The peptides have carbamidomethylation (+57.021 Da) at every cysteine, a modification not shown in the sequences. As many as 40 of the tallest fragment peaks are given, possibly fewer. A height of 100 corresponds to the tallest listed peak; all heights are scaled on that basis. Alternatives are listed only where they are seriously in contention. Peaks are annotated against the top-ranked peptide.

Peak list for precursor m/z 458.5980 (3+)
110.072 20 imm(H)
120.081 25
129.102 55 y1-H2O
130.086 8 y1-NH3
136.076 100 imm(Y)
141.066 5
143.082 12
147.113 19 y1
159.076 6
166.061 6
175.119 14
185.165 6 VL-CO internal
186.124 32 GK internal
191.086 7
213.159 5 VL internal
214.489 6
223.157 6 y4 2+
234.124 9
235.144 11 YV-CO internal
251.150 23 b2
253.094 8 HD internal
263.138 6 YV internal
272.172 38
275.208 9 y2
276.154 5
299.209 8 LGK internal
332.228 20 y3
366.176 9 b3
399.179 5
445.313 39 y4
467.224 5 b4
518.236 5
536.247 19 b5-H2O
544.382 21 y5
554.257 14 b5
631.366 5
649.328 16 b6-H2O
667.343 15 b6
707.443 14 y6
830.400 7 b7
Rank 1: LHDTSIYVLGKK [99%]
Modified residues: none
Theoretical neutral mass: 1372.7715 Da
Mass error: +0.5 ppm
Explained intensity: 77%
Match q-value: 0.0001
Source protein: C-type lectin domain-containing protein (DPMN_100969, A0A9D4R7X0)
Protein positions: 389-400
Residues the ladder does not order: L1-H2

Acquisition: Sample organism: Dreissena polymorpha. The peptides result from digestion with trypsin. The measurements were made on Q Exactive HF.